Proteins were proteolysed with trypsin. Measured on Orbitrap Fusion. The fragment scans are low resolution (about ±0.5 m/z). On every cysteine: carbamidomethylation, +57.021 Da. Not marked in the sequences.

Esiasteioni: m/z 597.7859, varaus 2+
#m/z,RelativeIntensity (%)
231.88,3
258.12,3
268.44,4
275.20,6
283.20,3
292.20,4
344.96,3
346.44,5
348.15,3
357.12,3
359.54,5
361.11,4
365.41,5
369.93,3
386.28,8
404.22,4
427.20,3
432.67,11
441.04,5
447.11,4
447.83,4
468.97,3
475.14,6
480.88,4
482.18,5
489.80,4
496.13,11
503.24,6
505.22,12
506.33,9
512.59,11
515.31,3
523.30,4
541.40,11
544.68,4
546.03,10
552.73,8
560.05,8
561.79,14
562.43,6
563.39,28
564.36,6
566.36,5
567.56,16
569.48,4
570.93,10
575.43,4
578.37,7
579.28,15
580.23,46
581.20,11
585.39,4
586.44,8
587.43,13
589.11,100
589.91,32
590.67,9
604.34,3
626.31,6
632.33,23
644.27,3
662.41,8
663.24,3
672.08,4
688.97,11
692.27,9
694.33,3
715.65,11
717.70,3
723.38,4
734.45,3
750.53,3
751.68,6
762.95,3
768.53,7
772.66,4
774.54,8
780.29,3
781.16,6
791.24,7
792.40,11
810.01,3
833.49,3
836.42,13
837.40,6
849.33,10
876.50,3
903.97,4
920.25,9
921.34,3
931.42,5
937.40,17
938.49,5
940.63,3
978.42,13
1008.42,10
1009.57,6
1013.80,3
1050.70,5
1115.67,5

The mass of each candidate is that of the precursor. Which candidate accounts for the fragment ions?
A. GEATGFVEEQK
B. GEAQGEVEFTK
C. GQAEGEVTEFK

GEATGFVEEQK, listed as A. Looking at matched b and y ions, we get 15 for A, 7 for B and 6 for C.

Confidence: confident
Labelled peaks:
y2 275.20
y3 404.22
y5 632.33
y7 836.42
y8 937.40
y9 1008.42
b6 563.39
b7 662.41
b8 791.24
b7-H2O 644.27
p-H2O 2+ 589.11
b6 13C 564.36
b7 13C 663.24
y7 13C 837.40
y8 13C 938.49
y9 13C 1009.57